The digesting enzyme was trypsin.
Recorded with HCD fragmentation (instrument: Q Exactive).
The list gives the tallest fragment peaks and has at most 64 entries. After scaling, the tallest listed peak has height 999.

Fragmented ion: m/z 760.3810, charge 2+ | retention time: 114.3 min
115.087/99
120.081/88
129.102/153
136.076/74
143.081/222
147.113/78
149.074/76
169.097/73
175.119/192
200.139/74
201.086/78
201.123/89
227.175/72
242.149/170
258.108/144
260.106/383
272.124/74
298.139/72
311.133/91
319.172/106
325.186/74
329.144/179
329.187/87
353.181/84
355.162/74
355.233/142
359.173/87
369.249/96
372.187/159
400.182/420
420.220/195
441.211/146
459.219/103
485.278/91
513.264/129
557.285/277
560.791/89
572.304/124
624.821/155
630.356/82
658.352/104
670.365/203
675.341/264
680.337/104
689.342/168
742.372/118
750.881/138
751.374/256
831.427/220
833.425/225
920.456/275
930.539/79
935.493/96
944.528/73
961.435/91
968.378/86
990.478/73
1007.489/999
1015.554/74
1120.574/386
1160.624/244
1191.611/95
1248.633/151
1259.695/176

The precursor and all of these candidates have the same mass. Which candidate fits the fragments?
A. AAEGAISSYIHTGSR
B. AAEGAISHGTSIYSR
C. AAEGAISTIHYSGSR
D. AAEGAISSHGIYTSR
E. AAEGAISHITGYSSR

A; AAEGAISSYIHTGSR. b and y ions matched: 18 for A, 14 for B, 15 for C, 16 for D and 14 for E.

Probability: 99%
What each peak is:
115.09 → a2
136.08 → imm. Y
143.08 → b2
175.12 → y1
201.09 → int AE
201.12 → int IS
242.15 → int GAI
258.11 → int AEG
272.12 → b3
311.13 → b4-H2O
319.17 → y3
329.14 → b4
372.19 → a5
400.18 → b5
420.22 → y4
513.26 → b6
560.79 → y10++
624.82 → y12++
670.37 → y6
680.34 → y13-H2O++
689.34 → y13++
751.37 → parent-H2O++
833.43 → y7
920.46 → y8
1007.49 → y9
1120.57 → y10
1191.61 → y11
1248.63 → y12